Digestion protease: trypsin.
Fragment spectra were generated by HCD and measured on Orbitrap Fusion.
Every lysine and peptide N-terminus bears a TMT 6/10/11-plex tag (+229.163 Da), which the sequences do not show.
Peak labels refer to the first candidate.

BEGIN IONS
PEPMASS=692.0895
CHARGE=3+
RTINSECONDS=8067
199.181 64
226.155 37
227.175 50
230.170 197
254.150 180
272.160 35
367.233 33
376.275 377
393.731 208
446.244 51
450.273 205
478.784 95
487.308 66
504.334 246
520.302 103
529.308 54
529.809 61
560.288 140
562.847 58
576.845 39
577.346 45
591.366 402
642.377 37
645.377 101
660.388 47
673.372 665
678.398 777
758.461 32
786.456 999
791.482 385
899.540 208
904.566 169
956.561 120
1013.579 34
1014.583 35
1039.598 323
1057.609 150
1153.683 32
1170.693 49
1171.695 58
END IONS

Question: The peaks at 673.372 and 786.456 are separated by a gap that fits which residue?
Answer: Taking the difference yields 113.084, in agreement with leucine or isoleucine (L/I), residue mass 113.084.

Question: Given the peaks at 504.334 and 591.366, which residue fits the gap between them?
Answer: The match is serine (S): gap 87.032, residue mass 87.032.

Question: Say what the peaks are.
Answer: 199.181 (internal IL-CO); 227.175 (internal IL); 230.170 (cleaved tag); 254.150 (internal IGT-H2O); 272.160 (internal IGT); 376.275 (y1+); 446.244 (b2+); 487.308 (y2-NH3+); 504.334 (y2+); 560.288 (b4+); 591.366 (y3+); 645.377 (a5+); 660.388 (y4-H2O+); 673.372 (b5+); 678.398 (y4+); 758.461 (a6+); 786.456 (b6+); 791.482 (y5+); 899.540 (b7+); 904.566 (y6+); 956.561 (b8+); 1039.598 (b9-H2O+); 1057.609 (b9+); 1170.693 (b10+); 1171.695 (b10+ iso1)

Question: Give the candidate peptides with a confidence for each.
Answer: TDGGILIGTLLLSSQK
Conf.: confident

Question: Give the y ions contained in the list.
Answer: y1, y2, y3, y4, y5 and y6.

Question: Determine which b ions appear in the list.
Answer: b2, b4, b5, b6, b7, b8, b9 and b10.